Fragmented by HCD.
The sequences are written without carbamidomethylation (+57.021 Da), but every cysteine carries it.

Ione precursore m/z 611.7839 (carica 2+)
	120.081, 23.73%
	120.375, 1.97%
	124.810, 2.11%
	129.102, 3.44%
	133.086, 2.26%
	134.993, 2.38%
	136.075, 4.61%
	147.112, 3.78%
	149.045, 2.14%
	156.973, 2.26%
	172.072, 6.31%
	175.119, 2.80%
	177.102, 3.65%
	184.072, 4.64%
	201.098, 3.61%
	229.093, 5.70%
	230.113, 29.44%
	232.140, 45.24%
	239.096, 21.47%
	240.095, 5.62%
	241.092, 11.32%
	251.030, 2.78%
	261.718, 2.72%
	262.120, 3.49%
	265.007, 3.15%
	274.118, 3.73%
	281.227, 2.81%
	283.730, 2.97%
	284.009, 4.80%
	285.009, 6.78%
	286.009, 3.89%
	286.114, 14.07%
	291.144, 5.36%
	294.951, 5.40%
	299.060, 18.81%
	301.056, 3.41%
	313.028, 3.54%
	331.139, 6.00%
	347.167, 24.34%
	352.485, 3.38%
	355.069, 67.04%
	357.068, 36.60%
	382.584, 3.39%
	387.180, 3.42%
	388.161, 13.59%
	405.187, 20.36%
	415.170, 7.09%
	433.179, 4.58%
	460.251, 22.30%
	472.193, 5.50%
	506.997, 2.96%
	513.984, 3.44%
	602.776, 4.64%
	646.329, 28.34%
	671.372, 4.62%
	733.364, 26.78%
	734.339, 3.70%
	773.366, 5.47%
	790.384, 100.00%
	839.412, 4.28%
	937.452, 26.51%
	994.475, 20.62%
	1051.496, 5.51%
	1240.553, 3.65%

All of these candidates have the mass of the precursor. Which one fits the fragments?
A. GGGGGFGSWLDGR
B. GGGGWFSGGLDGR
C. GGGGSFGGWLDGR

Answer A: GGGGGFGSWLDGR.

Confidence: 0.99
Peak assignments:
ion	m/z
imm. F	120.081
b3	172.072
y1	175.119
a4	201.098
b4	229.093
y2	232.140
internal GGF	262.120
internal SW	274.118
b5	286.114
internal GSW	331.139
y3	347.167
y7-NH3++	387.180
a6	405.187
b6-H2O	415.170
b6	433.179
y4	460.251
b7-H2O	472.193
prec-H2O++	602.776
y5	646.329
y6	733.364
y7	790.384
y8	937.452
y9	994.475
y10	1051.496